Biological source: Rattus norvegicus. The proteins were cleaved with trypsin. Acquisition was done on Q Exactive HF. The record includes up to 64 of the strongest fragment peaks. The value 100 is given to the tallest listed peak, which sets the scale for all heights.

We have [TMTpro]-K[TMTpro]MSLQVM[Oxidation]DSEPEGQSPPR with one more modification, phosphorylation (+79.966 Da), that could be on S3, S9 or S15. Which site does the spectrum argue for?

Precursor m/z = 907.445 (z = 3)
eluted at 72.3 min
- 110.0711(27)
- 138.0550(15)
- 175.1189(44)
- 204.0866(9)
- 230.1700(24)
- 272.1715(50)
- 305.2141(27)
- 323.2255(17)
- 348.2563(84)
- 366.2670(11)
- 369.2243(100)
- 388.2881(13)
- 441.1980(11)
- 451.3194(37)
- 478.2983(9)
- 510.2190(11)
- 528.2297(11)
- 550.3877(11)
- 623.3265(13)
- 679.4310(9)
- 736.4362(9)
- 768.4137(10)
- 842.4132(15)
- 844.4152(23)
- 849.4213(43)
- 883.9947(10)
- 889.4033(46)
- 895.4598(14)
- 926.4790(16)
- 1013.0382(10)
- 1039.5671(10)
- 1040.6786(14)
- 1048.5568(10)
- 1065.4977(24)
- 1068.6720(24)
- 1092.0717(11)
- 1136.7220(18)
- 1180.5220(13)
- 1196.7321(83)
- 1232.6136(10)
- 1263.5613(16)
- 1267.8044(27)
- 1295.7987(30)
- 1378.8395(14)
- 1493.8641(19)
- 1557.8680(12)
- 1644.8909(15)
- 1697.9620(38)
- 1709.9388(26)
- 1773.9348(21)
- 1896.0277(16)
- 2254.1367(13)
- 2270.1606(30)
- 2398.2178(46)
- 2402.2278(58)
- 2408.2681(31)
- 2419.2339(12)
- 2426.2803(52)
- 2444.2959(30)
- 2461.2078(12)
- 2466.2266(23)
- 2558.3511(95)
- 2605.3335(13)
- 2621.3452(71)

The modification is located at S15, i.e. [TMTpro]-K[TMTpro]MSLQVM[Oxidation]DSEPEGQS[Phospho]PPR. The assignment to S15 agrees with b9+ at 1644.8909 and b10+ at 1773.9348, while the assignment to S9 does not. Evidence: b4+ at 1068.6720, b5+ at 1196.7321 and b6+ at 1295.7987. Fits S15. Does not fit S3.

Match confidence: 99%
Peaks accounted for: 175.12 [y1+], 272.17 [y2+], 305.21 [cleaved tag], 369.22 [y3+], 478.30 [b3++], 623.33 [y6-H3PO4+], 849.42 [y8-H3PO4+], 1040.68 [a4+], 1065.50 [y10-H3PO4+], 1068.67 [b4+], 1180.52 [y11-H3PO4+], 1196.73 [b5+], 1267.80 [a6+], 1295.80 [b6+], 1378.84 [b7-CH4SO+], 1493.86 [b8-CH4SO+], 1557.87 [b8+], 1644.89 [b9+], 1709.94 [b10-CH4SO+], 1773.93 [b10+], 2254.14 [b15-H3PO4+]